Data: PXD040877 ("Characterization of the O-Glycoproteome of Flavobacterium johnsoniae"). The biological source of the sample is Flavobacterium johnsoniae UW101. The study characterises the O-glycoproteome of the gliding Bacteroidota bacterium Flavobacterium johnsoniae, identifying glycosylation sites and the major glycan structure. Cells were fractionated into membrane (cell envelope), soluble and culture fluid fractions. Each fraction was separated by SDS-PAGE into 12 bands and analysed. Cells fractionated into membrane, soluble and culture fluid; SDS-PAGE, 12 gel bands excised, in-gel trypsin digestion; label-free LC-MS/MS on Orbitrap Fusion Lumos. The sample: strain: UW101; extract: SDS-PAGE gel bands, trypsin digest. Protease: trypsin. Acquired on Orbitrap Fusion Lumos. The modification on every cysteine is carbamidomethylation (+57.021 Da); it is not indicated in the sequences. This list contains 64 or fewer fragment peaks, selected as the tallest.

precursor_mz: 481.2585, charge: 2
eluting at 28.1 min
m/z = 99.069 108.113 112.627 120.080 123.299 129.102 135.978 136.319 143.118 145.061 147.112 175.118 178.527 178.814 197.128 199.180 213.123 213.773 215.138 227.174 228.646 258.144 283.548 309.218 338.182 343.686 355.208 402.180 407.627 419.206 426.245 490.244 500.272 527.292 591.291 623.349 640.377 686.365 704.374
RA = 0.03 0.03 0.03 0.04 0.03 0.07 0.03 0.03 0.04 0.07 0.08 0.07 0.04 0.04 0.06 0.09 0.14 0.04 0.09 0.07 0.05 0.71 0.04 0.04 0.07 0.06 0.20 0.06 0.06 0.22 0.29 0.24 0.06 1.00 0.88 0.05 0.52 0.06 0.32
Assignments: 527.29 is y5-CH4SO | 591.29 is y5 | 258.14 is b3 | 640.38 is y6-CH4SO | 704.37 is y6 | 426.25 is y4-CH4SO | 490.24 is y4 | 419.21 is y3 | 355.21 is y3-CH4SO | 215.14 is internal LT | 199.18 is internal LL-CO | 145.06 is b2 | 175.12 is y1 | 227.17 is internal LL | 197.13 is internal LT-H2O | 686.37 is y6-H2O | 402.18 is y3-NH3 | 343.69 is y6-H2O++
Leading candidate: SGLLTAPM[+15.9949]R
Confidence: confident, 99%
Modifications: oxidation on M8 | Mass error: -4.0 ppm | Matched intensity: 83% | Bonds covered: 6 of 8 | Protein match: Holliday junction branch migration complex subunit RuvB (ruvB, A5FJE5) | Location: 164-172 | Organism: Flavobacterium johnsoniae | Measured neutral mass: 960.502 Da | Residues whose order the peaks leave open: S1-G2, P7-M8